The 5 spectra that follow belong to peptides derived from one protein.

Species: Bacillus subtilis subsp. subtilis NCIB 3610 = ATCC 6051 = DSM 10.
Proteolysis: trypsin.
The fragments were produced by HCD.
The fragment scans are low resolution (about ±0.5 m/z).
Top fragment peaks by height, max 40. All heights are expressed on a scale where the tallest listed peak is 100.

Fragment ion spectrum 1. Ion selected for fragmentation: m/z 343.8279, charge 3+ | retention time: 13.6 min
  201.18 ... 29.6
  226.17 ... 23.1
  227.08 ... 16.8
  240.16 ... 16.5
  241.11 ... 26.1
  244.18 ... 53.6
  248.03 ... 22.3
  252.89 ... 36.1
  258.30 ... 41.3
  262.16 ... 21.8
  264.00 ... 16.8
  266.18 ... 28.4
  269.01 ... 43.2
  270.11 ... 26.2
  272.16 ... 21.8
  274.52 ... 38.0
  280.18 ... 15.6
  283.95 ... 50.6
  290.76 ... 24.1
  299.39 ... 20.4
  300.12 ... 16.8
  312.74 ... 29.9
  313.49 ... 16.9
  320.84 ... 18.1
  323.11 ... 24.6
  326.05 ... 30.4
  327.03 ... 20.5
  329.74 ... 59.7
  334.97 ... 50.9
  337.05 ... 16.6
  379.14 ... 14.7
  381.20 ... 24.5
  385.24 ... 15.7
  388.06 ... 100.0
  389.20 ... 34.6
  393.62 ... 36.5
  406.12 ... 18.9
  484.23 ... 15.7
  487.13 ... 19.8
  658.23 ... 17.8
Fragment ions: 244.18 y2, 487.13 y4, 312.74 y5^2+, 381.20 y6^2+, 269.01 b2, 406.12 b3, 272.16 b4^2+, 658.23 b5, 329.74 b5^2+, 393.62 b6^2+, 226.17 y2-H2O, 320.84 b5-H2O^2+, 241.11 a2
Possible peptides: {"HMHHDQPK": "99%"}

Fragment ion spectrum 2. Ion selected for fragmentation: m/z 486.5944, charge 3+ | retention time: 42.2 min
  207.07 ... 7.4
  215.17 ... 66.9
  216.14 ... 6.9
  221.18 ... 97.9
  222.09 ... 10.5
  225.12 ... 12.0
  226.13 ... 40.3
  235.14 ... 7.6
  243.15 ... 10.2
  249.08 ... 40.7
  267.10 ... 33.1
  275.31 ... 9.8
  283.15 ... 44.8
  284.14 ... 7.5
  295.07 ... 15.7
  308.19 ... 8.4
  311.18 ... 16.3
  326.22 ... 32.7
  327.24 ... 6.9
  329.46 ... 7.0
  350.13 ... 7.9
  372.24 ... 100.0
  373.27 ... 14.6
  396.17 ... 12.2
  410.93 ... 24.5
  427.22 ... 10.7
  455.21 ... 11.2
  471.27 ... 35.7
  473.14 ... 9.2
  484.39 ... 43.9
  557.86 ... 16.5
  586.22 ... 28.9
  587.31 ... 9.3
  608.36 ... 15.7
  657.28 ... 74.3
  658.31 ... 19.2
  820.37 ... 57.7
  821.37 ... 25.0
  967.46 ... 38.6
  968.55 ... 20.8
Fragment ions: 275.31 y2, 372.24 y3, 471.27 y4, 586.22 y5, 657.28 y6, 329.46 y6^2+, 820.37 y7, 410.93 y7^2+, 967.46 y8, 484.39 y8^2+, 557.86 y9^2+, 608.36 y10^2+, 243.15 b2, 225.12 b2-H2O, 473.14 b4-H2O, 215.17 a2, 373.27 y3 13C, 587.31 y5 13C, 658.31 y6 13C, 821.37 y7 13C, 968.55 y8 13C
Possible peptides: {"EITFFYADVPKK": "99%"}

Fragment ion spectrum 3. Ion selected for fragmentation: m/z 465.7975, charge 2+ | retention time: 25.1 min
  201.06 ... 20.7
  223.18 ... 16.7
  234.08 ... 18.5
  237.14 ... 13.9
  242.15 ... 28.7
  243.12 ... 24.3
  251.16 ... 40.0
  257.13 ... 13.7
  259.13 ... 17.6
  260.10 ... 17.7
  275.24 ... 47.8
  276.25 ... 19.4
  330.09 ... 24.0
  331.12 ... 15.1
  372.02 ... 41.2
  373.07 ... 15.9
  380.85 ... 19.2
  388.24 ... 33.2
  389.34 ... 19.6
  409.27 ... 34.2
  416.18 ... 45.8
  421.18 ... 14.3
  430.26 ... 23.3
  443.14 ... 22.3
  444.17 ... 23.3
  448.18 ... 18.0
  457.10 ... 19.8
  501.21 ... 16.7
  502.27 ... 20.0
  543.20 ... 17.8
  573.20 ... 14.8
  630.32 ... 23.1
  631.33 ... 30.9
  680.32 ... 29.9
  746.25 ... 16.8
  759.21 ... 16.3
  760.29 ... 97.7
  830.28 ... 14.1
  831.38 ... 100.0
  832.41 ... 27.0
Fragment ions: 260.10 y2, 430.26 y4, 543.20 y5, 680.32 y6, 409.27 y7^2+, 251.16 b2, 388.24 b3, 501.21 b4, 242.15 y2-H2O, 223.18 a2, 457.10 precursor-H2O^2+
Possible peptides: {"LHHLGILK": "99%"}

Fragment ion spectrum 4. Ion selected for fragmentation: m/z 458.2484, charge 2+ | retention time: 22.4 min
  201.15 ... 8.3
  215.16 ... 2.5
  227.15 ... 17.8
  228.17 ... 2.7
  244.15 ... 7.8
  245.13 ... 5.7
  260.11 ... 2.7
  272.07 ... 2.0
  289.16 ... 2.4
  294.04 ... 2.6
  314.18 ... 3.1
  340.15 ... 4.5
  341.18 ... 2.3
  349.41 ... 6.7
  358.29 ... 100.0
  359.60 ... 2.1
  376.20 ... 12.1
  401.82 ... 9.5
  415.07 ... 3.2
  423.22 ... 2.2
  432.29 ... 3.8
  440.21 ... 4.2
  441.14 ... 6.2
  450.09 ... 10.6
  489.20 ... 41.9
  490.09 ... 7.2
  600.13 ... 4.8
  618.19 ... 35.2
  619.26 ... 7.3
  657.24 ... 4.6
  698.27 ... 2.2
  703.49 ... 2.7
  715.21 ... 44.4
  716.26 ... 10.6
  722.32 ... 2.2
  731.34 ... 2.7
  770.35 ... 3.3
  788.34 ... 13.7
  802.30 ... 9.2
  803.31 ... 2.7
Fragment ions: 289.16 y2, 376.20 y3, 489.20 y4, 618.19 y5, 715.21 y6, 358.29 y6^2+, 802.30 y7, 401.82 y7^2+, 201.15 b2, 272.07 y2-NH3, 698.27 y6-NH3, 450.09 precursor-NH3^2+, 490.09 y4 13C, 619.26 y5 13C, 716.26 y6 13C, 803.31 y7 13C
Possible peptides: {"ISPELSNR": "99%"}

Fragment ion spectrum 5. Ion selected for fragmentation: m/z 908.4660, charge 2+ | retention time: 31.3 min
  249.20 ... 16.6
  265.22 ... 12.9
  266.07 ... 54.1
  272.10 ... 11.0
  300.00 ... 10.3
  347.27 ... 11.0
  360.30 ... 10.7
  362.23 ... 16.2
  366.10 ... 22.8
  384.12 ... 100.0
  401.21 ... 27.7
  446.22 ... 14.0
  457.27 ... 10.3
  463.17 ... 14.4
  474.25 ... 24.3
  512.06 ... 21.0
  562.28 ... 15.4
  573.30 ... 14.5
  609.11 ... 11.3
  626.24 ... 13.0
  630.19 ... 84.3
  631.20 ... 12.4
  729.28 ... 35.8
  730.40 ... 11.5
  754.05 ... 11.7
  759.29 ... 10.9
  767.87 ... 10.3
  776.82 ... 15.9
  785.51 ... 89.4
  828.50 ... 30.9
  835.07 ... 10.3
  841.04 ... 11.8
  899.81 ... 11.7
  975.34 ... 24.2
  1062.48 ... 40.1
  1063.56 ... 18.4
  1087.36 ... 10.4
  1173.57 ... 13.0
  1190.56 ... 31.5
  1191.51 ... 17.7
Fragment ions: 360.30 y3, 474.25 y4, 573.30 y5, 630.19 y6, 729.28 y7, 828.50 y8, 975.34 y9, 1062.48 y10, 1190.56 y11, 785.51 y14^2+, 835.07 y15^2+, 384.12 b3, 512.06 b4, 626.24 b5, 754.05 b6, 1087.36 b9, 272.10 y2-NH3, 1173.57 y11-NH3, 366.10 b3-H2O, 609.11 b5-NH3, 631.20 y6 13C, 730.40 y7 13C, 1063.56 y10 13C, 1191.51 y11 13C
Possible peptides: {"FVHQNQSFVVGVNANR": "99%"}

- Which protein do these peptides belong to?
  Sporulation-killing factor biosynthesis protein SkfC (skfC, O31425).

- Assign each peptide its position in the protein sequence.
  LHHLGILK (73-80), FVHQNQSFVVGVNANR (99-114), EITFFYADVPKK (115-126), ISPELSNR (363-370), HMHHDQPK (485-492).

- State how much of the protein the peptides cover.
  10%, that is 52 of 496 residues.